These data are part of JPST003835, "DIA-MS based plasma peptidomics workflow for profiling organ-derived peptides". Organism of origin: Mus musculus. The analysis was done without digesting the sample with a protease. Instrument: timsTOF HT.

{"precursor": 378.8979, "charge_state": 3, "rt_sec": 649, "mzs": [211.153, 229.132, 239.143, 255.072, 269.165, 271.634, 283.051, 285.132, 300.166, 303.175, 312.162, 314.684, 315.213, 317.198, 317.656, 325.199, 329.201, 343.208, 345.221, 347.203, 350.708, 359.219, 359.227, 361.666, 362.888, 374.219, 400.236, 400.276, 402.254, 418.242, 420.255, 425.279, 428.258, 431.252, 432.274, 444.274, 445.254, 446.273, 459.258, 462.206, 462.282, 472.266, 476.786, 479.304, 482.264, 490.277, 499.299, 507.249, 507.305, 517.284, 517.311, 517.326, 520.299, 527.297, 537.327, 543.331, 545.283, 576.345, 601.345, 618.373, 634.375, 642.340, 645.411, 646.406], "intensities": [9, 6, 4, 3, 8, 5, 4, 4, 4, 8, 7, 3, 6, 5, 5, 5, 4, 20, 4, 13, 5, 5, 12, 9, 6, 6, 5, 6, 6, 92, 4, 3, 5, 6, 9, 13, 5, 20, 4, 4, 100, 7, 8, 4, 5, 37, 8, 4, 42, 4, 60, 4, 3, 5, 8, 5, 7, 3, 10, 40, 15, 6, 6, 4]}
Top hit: RVSFKVTARA
P(correct): 99%
PTMs: none | Molecular formula: C50H87N17O13 | Precursor error: +4.4 ppm | Intensity explained: 58% | Backbone bonds with an ion: 5 of 9 | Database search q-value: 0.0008 | Taxon: Mus musculus | Order taken from the database: R1-S3, A8-A10
Peaks accounted for: 229.13 y2-NH3 | 300.17 y3-NH3 | 315.21 a3 | 317.20 y3 | 325.20 b3-H2O | 343.21 b3 | 350.71 b6-NH3++ | 359.23 b6++ | 400.24 y4-H2O | 418.24 y4 | 431.25 y8-H2O++ | 462.28 a4 | 472.27 b4-H2O | 490.28 b4 | 499.30 y5-H2O | 517.31 y5 | 601.35 b5-NH3 | 618.37 b5 | 645.41 y6